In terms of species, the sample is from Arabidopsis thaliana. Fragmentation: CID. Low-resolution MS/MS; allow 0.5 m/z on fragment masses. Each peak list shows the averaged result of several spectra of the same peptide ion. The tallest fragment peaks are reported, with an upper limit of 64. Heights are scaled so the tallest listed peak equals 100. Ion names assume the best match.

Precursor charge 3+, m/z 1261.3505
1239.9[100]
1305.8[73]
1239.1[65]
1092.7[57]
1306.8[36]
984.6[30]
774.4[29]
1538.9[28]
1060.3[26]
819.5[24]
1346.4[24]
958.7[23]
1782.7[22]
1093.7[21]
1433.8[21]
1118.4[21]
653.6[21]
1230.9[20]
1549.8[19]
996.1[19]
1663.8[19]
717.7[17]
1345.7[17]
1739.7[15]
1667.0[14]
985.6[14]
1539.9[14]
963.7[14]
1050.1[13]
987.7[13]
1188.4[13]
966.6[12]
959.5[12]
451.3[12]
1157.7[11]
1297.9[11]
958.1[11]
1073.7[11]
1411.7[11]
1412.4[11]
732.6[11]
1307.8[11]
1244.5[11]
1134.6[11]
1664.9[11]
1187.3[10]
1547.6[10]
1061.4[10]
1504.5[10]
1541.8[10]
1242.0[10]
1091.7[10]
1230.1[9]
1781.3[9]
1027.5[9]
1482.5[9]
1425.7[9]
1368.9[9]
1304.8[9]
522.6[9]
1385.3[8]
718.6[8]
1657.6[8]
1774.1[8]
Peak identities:
| m/z | ion |
|---|---|
| 451.3 | y(1) +K(itraq8) |
| 732.6 | y(4) +PLA |
| 819.5 | y(5) +S |
| 966.6 | y(6) +M(ox) |
| 1305.8 | y(9) +PEI |
| 653.6 | y(9)++ |
| 1433.8 | y(10) +Q |
| 774.4 | y(11)++ +N |
| 1774.1 | y(13) +II |
| 1060.3 | y(16)++ +PTF |
| 1345.7 | y(21)++ |
| 963.7 | b(6) |
| 1092.7 | b(7) +E |
| 1549.8 | b(11) |
| 1663.8 | b(12) +N |
| 1118.4 | b(17)++ |
| 1239.1 | b(19)++ +NQ |
| 1482.5 | b(23)++ |
| 1157.7 | y(18)-H2O++ |
| 996.1 | b(15)-H2O++ |
| 1657.6 | b(27)-H2O++ |
| 1093.7 | b(7) 13C |
| 1306.8 | y(9) 13C |
| 1664.9 | b(12) 13C |
Sequences that fit: {"(itraq8)-LVGEFLEPTC(cam)VNPTFIINQPEIM(ox)SPLAK(itraq8)": "99%"}
Mods: an iTRAQ 8-plex tag on the N-terminus, carbamidomethylation on C10, oxidation on M23 and an iTRAQ 8-plex tag on K28; Calculated monoisotopic mass: 3781.0296 Da; Explained intensity: 48%; Species: Arabidopsis thaliana